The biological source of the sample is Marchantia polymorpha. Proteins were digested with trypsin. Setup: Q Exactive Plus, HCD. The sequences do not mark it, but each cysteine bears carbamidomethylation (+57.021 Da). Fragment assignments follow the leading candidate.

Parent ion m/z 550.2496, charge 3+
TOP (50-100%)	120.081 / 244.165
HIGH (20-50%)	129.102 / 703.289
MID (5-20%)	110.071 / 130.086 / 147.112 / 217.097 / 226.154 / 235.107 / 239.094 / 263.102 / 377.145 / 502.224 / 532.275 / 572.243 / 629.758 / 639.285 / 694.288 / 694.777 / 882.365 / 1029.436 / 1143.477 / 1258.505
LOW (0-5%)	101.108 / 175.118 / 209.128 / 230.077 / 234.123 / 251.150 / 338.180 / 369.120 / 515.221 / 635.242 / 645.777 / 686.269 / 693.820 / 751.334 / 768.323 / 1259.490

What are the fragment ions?
147.112 = y1 +K, 244.165 = y2 +P, 693.820 = y11++, 751.334 = y12++ +D, 263.102 = b2 +FD, 377.145 = b3 +N, 645.777 = b10++, 703.289 = b11++ +D, 129.102 = y1-H2O, 130.086 = y1-NH3, 226.154 = y2-H2O, 694.288 = b11-H2O++, 694.777 = b11-NH3++, 235.107 = a2, 230.077 = internal DN, 502.224 = internal RETD, 101.108 = imm K, 110.071 = imm H, 120.081 = imm F

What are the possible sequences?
{"FDNFNEHRETDPK": "99%"}

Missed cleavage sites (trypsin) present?
It contains 1, located after R8.